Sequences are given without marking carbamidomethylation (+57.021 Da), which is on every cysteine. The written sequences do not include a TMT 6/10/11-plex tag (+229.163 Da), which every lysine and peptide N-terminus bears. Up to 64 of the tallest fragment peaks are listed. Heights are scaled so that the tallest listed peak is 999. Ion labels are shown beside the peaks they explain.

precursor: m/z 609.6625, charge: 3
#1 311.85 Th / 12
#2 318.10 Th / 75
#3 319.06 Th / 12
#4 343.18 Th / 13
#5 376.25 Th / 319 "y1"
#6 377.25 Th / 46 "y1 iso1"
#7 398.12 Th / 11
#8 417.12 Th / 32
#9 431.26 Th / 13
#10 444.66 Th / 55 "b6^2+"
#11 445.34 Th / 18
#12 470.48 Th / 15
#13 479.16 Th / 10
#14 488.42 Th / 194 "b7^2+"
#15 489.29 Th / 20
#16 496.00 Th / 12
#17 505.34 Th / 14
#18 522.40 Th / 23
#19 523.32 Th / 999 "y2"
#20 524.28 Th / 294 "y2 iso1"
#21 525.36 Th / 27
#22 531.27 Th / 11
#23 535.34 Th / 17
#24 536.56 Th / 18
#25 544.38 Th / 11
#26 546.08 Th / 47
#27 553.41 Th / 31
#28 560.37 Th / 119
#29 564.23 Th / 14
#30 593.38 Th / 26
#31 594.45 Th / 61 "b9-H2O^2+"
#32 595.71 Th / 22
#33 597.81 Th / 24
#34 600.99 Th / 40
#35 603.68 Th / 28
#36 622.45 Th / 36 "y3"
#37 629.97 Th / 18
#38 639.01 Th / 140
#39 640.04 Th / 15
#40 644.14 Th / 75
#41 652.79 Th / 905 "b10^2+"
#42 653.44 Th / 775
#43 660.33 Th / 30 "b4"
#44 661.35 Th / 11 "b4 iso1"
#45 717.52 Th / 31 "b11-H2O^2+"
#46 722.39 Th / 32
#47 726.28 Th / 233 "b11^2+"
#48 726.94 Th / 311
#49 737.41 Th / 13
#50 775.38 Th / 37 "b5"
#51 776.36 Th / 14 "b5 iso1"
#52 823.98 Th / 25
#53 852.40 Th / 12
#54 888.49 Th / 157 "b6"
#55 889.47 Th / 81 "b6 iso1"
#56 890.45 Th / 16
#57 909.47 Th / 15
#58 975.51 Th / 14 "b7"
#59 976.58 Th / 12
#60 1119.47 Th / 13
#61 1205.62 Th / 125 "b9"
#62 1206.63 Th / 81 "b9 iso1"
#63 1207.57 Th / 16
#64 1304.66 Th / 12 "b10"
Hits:
#1 LTSEDLSDDVFK (confident)
Modified residues: only the fixed ones | Formula: C75[13C]8H133N15[15N]2O28 | Matched intensity: 63% | Cleavages seen: 7 of 11 | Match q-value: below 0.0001 | From protein: Dimethylglycine dehydrogenase, mitochondrial (Dmgdh, Q63342) | Residues: 637-648 | Taxon: Rattus norvegicus | Measured neutral mass: 1825.966 Da | Stretches of unproven order: L1-E4

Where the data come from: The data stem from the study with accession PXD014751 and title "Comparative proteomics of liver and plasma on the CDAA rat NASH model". Sampled organism(s): Rattus norvegicus. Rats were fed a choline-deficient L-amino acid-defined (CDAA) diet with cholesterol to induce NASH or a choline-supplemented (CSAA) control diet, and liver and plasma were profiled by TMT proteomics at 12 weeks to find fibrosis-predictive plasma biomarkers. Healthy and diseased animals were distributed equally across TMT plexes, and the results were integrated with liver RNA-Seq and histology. The sample: strain: Han Wistar (RjHan:WI); time: 12 weeks on diet; diet: CDAA and CSAA animals mixed in one TMT plex. Protease: trypsin. Data were collected with CID fragmentation on Orbitrap Fusion Lumos. Fragment masses are of low resolution, good to about 0.5 m/z.